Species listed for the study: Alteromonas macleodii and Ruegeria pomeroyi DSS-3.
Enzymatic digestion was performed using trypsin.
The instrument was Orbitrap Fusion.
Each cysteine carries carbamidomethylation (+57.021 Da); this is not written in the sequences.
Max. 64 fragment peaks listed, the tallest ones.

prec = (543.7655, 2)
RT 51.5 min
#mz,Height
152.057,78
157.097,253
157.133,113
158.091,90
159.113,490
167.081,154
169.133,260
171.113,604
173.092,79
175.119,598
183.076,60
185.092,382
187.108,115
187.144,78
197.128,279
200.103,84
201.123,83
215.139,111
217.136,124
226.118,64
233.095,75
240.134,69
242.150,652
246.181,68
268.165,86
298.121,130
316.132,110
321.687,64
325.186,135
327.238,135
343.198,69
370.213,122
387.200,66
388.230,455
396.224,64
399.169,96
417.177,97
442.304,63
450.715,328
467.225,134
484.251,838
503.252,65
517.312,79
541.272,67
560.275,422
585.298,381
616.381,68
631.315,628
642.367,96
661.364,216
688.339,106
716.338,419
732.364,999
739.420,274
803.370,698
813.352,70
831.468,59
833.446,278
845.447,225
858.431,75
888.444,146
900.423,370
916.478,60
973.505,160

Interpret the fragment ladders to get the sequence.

Converting the precursor at m/z 543.7655 (2+) to neutral mass gives 1085.516 Da.

y ladder, read from the C-terminal end, beginning with water plus a proton (19.018):
y1 175.119: +156.101 = R
y3 387.200: +212.081 = a gap consistent with D + P
y4 484.251: +97.051 = P
y5 585.298: +101.047 = T
y6 716.338: +131.040 = M
y7 803.370: +87.032 = S
y8 900.423: +97.053 = P
From the final y ion to the full peptide (MH+): 186.10 = a gap consistent with S + V

The steps fix <186.10>PSMTP<212.081>R, where a mass stands for residues that they leave open.

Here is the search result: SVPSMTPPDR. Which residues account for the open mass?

Gap 186.10 -> SV (186.100)
Gap 212.081 -> PD (212.080)
The peptide's calculated mass is 1085.518 Da.

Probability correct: 0.99
Annotation:
* 484.251 = y4
* 803.370 = y7
* 175.119 = y1
* 159.113 = a2
* 716.338 = y6
* 585.298 = y5
* 900.423 = y8
* 450.715 = y8++
* 467.225 = y4-NH3
* 298.121 = internal PSM-H2O
* 187.108 = b2
* 316.132 = internal PSM
* 417.177 = internal PSMT
* 158.091 = y1-NH3
* 387.200 = y3
Likely co-fragmented peptide: LGALTAGDAAAR/2 at m/z 543.80, with b2 171.113, b3 242.150, y4 388.230, y6 560.275, y7 631.315, y8 732.364, y9 845.447, y10 916.478, y11 973.505